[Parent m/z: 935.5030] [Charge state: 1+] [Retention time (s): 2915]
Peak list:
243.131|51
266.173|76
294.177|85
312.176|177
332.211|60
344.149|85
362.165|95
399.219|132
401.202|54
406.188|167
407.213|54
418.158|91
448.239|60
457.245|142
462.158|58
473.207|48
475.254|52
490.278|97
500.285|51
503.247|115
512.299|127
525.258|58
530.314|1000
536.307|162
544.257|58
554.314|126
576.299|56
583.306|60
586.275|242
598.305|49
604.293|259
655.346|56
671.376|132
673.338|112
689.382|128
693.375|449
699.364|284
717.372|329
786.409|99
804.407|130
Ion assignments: 332.211 (y(3) +ISL), 530.314 (y(5) +PT), 693.375 (y(6) +Y), 243.131 (b(2) +LE), 406.188 (b(3) +Y), 503.247 (b(4) +P), 604.293 (b(5) +T), 717.372 (b(6) +I), 804.407 (b(7) +S), 512.299 (y(5)-H2O), 586.275 (b(5)-H2O), 699.364 (b(6)-H2O), 475.254 (a(4)), 576.299 (a(5)), 689.382 (a(6)), 362.165 (internal YPT), 399.219 (internal PTIS)
Proposed peptide: LEYPTISL - 0.99
Modifications: none
Chemical formula: C44H70N8O14
Precursor error: -5.8 ppm
Cleavages seen: 6 of 7
Protein match: Methylosome subunit pICln (CLNS1A, P54105)
Protein's organism: Homo sapiens
Residues whose order the peaks leave open: L1-E2

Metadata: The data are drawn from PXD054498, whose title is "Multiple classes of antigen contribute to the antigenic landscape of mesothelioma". organism=Homo sapiens. Recorded for this sample: material: pleural effusion cells; clinical group: epithelioid malignant pleural mesothelioma; extract: HLA class I peptides (W6/32 immunoprecipitation). Enzyme: none (no digestion step). Acquired on Bruker Daltonics timsTOF series.